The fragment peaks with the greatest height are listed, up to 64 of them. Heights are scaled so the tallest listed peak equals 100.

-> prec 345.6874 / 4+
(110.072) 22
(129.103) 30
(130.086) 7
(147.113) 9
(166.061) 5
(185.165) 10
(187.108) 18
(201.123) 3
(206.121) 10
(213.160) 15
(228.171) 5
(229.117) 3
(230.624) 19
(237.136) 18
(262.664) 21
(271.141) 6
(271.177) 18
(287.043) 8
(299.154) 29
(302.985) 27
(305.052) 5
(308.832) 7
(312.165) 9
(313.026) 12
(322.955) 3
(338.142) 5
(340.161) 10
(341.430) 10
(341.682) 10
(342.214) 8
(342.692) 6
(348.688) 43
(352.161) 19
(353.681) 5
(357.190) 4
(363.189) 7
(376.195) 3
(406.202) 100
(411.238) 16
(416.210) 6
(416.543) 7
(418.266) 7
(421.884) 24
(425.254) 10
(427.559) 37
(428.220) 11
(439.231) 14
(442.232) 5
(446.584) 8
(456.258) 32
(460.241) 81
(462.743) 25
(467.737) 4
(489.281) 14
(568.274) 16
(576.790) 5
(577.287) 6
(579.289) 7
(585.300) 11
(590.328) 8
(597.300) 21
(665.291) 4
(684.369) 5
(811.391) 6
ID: VKGGNIDVHPSEK
Confidence in the match: secure, 99%
Also possible: none
Intensity explained: 66%; Backbone bonds with an ion: 10 of 12; Measured neutral mass: 1378.720 Da; Residues the ladder does not order: S11-E12
Ion assignments:
(110.072) 22 (H immonium)
(129.103) 30 (y1-H2O+)
(130.086) 7 (y1-NH3+)
(147.113) 9 (y1+)
(166.061) 5 (?)
(185.165) 10 (?)
(187.108) 18 (?)
(201.123) 3 (int ID-CO)
(206.121) 10 (?)
(213.160) 15 (?)
(228.171) 5 (b2+)
(229.117) 3 (int ID)
(230.624) 19 (y4++)
(237.136) 18 (int VH)
(262.664) 21 (?)
(271.141) 6 (?)
(271.177) 18 (?)
(287.043) 8 (?)
(299.154) 29 (y5++)
(302.985) 27 (?)
(305.052) 5 (?)
(308.832) 7 (y8+++)
(312.165) 9 (?)
(313.026) 12 (?)
(322.955) 3 (?)
(338.142) 5 (?)
(340.161) 10 (?)
(341.430) 10 (precursor-NH3++++)
(341.682) 10 (precursor-NH3++++ isotope)
(342.214) 8 (b4+)
(342.692) 6 (b7++)
(348.688) 43 (y6++)
(352.161) 19 (int DVH)
(353.681) 5 (?)
(357.190) 4 (int KGGN)
(363.189) 7 (y3+)
(376.195) 3 (?)
(406.202) 100 (y7++)
(411.238) 16 (?)
(416.210) 6 (?)
(416.543) 7 (?)
(418.266) 7 (?)
(421.884) 24 (?)
(425.254) 10 (?)
(427.559) 37 (y12+++)
(428.220) 11 (?)
(439.231) 14 (b5-NH3+)
(442.232) 5 (y4-H2O+)
(446.584) 8 (?)
(456.258) 32 (b5+)
(460.241) 81 (y4+)
(462.743) 25 (y8++)
(467.737) 4 (?)
(489.281) 14 (?)
(568.274) 16 (y11-NH3++)
(576.790) 5 (y11++)
(577.287) 6 (y11++ isotope)
(579.289) 7 (y5-H2O+)
(585.300) 11 (?)
(590.328) 8 (?)
(597.300) 21 (y5+)
(665.291) 4 (?)
(684.369) 5 (b7+)
(811.391) 6 (y7+)

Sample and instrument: This sample is of Homo sapiens origin. The enzyme used for digestion was trypsin. Fragmentation used: HCD.